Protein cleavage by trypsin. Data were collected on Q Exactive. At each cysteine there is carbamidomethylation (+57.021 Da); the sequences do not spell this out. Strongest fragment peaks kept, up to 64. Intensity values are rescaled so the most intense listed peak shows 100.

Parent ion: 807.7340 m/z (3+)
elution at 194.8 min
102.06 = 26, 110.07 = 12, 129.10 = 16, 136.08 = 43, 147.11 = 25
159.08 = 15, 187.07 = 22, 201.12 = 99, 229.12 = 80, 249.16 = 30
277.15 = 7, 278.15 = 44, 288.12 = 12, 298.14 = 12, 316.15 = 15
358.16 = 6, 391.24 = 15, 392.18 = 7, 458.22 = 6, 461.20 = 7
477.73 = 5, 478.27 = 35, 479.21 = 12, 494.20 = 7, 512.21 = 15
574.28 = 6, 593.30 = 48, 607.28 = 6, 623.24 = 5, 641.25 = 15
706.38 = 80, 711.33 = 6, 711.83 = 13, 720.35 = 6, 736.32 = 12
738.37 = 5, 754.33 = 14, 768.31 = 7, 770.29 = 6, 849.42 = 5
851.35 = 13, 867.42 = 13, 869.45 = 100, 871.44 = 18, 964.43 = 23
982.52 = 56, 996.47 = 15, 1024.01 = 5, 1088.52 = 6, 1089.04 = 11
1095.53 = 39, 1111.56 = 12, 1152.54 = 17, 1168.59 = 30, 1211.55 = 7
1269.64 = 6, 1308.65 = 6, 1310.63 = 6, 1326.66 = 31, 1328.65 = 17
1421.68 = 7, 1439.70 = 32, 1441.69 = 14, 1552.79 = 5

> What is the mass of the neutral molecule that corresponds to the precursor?
With 1.00728 as the proton mass, (m/z − 1.00728) × 3 = 2420.180 Da.

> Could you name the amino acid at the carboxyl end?
K, that is, lysine.

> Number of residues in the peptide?
Length: 22 residues.

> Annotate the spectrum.
mz,ion
102.06,imm(E)
110.07,imm(H)
129.10,y1-H2O
136.08,imm(Y)
147.11,y1
159.08,internal GT
187.07,internal GE
201.12,a2
229.12,b2
249.16,internal LY-CO
277.15,internal LY
278.15,y2
288.12,internal TGE
298.14,internal LDS-H2O
316.15,internal LDS
358.16,b3
391.24,y3
392.18,internal YLD
478.27,y4
479.21,internal YLDS
593.30,y5
706.38,y6
711.33,b14-H2O 2+
720.35,b14 2+
768.31,b7
849.42,b16-H2O 2+
851.35,b8-H2O
869.45,y7
964.43,b9-H2O
982.52,y8
1024.01,y19-NH3 2+
1088.52,y20-NH3 2+
1095.53,b10
1111.56,y9
1152.54,b11
1168.59,y10
1269.64,y11
1308.65,y12-H2O
1310.63,b13
1326.66,y12
1421.68,b14-H2O

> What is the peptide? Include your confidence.
VEESGEHTILGTGELYLDSIMK
Est. probability: 0.99

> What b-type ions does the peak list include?
b2, b3, b7, b10, b11, b13 and b14.

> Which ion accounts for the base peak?
That peak, m/z 869.45, is y7: the last 7 residues (YLDSIMK), charge 1+.